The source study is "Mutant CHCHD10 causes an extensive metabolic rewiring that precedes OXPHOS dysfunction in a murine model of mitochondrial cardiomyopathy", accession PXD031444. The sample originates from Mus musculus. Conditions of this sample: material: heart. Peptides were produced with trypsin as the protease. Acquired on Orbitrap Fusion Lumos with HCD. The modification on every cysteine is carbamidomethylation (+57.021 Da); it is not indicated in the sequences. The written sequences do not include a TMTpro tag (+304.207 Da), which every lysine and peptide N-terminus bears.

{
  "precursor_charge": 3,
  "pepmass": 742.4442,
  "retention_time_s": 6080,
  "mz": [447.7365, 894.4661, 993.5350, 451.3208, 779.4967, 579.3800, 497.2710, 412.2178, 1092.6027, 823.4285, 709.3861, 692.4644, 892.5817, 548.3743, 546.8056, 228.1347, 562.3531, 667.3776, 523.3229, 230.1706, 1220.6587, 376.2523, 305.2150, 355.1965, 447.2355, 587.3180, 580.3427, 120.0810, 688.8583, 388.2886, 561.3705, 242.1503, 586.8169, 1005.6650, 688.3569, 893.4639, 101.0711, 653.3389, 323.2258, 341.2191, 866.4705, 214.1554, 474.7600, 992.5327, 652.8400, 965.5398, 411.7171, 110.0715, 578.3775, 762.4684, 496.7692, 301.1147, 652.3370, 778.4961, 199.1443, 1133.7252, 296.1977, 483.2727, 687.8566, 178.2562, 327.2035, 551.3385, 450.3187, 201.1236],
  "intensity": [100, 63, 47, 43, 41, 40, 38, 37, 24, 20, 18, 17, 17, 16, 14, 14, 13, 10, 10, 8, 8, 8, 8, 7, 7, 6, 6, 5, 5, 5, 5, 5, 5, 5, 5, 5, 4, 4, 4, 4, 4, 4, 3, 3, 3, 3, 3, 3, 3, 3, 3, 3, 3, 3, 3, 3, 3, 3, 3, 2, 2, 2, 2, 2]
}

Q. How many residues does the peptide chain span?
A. A total of 15 residues.

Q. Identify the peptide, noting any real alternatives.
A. AFGENAVVQLISLQK (very high, 99%)

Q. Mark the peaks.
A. 894.47 (b6); 993.54 (b7); 451.32 (y1); 779.50 (y4); 579.38 (y2); 1092.60 (b8); 823.43 (b5); 709.39 (b4); 692.46 (y3); 892.58 (y5); 228.13 (int(VQ)); 562.35 (y2-NH3); 523.32 (b2); 1220.66 (b9); 376.25 (b1); 305.22 (intact tag); 580.34 (b3); 120.08 (Imm-F); 561.37 (y2-H2O); 242.15 (int(QL)); 1005.67 (y6); 101.07 (Imm-Q); 341.22 (int(VQL)); 866.47 (a6); 214.16 (int(QL-CO)); 965.54 (a7); 762.47 (y4-NH3); 301.11 (int(GEN)); 199.14 (int(VV)); 1133.73 (y7); 327.20 (int(VVQ)); 201.12 (int(IS))

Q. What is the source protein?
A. von Willebrand factor A domain-containing protein 5A (Vwa5a, Q99KC8), residues 682 to 696.

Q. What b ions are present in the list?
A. b1, b2, b3, b4, b5, b6, b7, b8 and b9.

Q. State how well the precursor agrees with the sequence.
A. The theoretical value, m/z 742.4432, yields a relative error of +1.4 ppm.